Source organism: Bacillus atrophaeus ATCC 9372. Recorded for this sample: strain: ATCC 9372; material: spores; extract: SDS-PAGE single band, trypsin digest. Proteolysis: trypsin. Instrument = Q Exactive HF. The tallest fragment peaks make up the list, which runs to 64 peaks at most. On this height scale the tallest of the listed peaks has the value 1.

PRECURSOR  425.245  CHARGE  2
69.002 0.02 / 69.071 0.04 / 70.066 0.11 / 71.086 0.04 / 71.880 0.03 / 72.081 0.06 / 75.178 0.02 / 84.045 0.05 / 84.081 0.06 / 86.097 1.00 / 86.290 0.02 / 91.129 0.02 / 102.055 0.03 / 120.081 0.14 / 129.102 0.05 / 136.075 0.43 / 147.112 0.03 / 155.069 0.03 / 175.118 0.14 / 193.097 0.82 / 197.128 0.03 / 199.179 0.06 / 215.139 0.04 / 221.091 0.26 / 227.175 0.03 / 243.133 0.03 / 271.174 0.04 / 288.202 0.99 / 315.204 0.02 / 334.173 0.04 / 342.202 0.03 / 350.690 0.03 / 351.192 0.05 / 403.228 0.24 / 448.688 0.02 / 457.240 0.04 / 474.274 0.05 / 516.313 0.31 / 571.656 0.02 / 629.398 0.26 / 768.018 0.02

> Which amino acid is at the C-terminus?
R (arginine).

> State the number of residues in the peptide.
7 residues.

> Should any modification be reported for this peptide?
Nope.

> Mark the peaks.
immonium L/I (86.097) | immonium Y (136.075) | y(1) (175.118) | a(2) (193.097) | internal IL-CO (199.179) | b(2) (221.091) | internal IL (227.175) | y(2)-NH3 (271.174) | y(2) (288.202) | y(5)++ (315.204) | b(3) (334.173) | internal ILD (342.202) | y(3) (403.228) | y(4) (516.313) | y(5) (629.398)

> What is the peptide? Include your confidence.
GYILDLR (confidence 0.98)